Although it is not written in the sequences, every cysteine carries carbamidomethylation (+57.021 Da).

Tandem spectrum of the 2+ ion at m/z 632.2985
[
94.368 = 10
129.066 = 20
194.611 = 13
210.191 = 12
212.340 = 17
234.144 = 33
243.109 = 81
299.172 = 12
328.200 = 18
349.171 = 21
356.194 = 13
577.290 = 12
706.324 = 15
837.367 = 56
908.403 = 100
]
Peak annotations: b2 = 129.066 | y2 = 234.144 | b3 = 243.109 | int(ANL) = 299.172 | a4 = 328.200 | y3 = 349.171 | b4 = 356.194 | y6 = 706.324 | y7 = 837.367 | y8 = 908.403
Putative peptide: GANLAMEEVDSK (confidence 99%)
Formula: C51H86N14O21S
Monoisotopic mass: 1262.5813 Da
Share of listed intensity explained: 85%
Bond coverage: 7 of 11
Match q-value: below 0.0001
Neutral mass: 1262.582 Da
Stretches of unproven order: G1-A2, E7-V9, S11-K12

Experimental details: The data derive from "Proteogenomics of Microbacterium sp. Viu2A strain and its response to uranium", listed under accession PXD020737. organism=Microbacterium sp. Sample conditions: strain: Viu2A. Protease for the digest: trypsin. Spectra were acquired on Q Exactive HF.